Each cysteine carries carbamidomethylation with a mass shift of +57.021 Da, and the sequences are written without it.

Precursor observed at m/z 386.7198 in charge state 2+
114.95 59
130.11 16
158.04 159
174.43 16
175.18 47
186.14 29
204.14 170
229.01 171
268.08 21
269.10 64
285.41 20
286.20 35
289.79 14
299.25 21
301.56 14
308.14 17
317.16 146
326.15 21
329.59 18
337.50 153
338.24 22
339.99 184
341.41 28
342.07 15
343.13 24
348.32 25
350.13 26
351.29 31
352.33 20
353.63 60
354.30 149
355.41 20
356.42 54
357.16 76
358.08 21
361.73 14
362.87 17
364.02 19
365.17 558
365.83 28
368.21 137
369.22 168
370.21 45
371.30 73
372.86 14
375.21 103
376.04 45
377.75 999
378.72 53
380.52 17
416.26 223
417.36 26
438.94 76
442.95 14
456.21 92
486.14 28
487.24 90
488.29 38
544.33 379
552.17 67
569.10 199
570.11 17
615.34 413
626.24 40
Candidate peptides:
  [Carbamyl]-NAGAVIGK (80%)
Observed mass: 771.425 Da
Interpreted peaks: precursor-H2O^2+ = 377.75, y7 = 615.34, y6 = 544.33, y4 = 416.26, b2 = 229.01, y2 = 204.14, b1 = 158.04, y3 = 317.16, b5 = 456.21, y5 = 487.24, b4 = 357.16, b6-NH3 = 552.17, b3-NH3 = 269.10, b7 = 626.24, y5 13C = 488.29, b3 = 286.20, y2-H2O = 186.14, y4 13C = 417.36, b4 13C = 358.08, b3-H2O = 268.08

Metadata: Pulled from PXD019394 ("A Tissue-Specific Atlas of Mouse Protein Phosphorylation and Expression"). Taxonomy: Mus musculus. The sample: run type: fraction series; material: testis; extract: phosphopeptides, SCX-IMAC enrichment; fraction: 4. The proteins had been digested by trypsin. Mass spectrometer: LTQ Orbitrap. Fragmentation method: CID. MS2 resolution: low (0.5 m/z tolerance).